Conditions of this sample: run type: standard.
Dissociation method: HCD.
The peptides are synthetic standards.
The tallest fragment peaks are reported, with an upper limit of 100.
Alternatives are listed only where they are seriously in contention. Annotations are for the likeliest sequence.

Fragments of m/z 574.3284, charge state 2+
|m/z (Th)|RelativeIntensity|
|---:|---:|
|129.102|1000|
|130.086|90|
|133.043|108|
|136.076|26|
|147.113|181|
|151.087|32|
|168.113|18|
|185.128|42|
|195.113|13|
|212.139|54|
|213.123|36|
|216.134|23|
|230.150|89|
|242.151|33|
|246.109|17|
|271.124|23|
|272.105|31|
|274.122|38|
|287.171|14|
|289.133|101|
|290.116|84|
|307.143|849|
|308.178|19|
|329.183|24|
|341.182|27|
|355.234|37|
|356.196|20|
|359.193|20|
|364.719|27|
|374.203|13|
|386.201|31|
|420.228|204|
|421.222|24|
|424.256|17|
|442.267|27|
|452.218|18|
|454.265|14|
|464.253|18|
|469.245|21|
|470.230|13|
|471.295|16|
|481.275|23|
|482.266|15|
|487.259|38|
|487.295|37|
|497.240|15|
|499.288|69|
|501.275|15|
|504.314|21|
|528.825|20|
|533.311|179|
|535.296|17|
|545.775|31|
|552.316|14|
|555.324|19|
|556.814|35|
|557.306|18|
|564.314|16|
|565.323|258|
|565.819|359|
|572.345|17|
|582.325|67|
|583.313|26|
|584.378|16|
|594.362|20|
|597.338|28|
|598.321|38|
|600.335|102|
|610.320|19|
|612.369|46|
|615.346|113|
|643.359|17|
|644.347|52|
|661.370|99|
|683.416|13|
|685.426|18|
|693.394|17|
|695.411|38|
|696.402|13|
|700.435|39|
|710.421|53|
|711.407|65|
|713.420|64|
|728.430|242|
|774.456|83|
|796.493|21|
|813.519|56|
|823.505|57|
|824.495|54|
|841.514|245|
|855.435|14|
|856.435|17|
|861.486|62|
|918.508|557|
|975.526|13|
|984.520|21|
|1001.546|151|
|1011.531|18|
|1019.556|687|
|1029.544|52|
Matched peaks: 129.102 is y1-H2O | 130.086 is y1-NH3 | 133.043 is immonium C(cam) | 147.113 is y1 | 212.139 is b2-H2O | 213.123 is b2-NH3 | 230.150 is b2 | 242.151 is LQ internal | 246.109 is TGS internal | 274.122 is IC(+57.02) internal | 287.171 is b3 | 289.133 is y2-H2O | 290.116 is y2-NH3 | 307.143 is y2 | 308.178 is b6(2+) | 329.183 is SLQ internal | 355.234 is LQL internal | 356.196 is b4-H2O | 359.193 is TGSL internal | 364.719 is b7(2+) | 374.203 is b4 | 386.201 is GSLQ internal | 420.228 is y3 | 442.267 is SLQL internal | 501.275 is b9(2+) | 533.311 is y4 | 565.323 is prec-H2O(2+) | 565.819 is prec-NH3(2+) | 597.338 is b6-H2O | 598.321 is b6-NH3 | 615.346 is b6 | 644.347 is y5-NH3 | 661.370 is y5 | 700.435 is a7 | 710.421 is b7-H2O | 711.407 is b7-NH3 | 728.430 is b7 | 774.456 is y6 | 813.519 is a8 | 823.505 is b8-H2O | 824.495 is b8-NH3 | 841.514 is b8 | 861.486 is y7 | 918.508 is y8 | 984.520 is b9-NH3 | 1001.546 is b9 | 1019.556 is y9
Rank 1: KTGSLQLIC(+57.02)K
Probability: 99%
Not ruled out: n/a
PTMs: carbamidomethylation on C9
Measured neutral mass: 1146.642 Da